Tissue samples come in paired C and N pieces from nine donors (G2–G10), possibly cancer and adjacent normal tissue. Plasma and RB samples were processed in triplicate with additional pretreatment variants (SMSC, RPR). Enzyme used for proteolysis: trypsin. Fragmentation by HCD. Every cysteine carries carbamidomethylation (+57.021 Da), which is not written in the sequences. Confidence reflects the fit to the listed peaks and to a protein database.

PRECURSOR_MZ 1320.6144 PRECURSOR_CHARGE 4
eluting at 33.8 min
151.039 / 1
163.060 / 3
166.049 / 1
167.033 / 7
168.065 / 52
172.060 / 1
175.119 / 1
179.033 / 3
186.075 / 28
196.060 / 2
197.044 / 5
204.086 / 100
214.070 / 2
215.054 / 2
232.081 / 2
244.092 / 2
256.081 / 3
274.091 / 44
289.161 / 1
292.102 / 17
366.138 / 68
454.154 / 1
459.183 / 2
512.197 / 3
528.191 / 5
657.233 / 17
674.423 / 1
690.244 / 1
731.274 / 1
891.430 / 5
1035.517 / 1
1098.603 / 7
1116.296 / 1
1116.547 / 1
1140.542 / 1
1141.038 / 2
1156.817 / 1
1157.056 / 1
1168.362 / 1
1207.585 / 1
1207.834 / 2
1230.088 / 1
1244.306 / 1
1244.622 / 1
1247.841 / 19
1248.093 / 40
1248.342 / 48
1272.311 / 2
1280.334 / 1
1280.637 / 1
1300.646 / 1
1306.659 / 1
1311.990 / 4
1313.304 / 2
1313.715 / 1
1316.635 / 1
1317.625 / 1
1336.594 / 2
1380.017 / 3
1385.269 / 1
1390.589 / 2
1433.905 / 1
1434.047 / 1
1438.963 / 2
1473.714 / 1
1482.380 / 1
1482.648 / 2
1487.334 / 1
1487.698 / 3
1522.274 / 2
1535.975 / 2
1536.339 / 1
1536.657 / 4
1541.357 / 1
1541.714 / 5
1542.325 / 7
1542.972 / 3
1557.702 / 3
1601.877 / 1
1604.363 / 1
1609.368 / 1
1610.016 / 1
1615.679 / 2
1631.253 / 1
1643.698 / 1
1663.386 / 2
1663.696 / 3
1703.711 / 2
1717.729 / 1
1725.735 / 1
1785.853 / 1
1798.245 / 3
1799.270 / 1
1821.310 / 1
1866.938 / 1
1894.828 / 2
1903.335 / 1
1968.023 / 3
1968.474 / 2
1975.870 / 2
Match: unassigned
Neutral mass: 5278.428 Da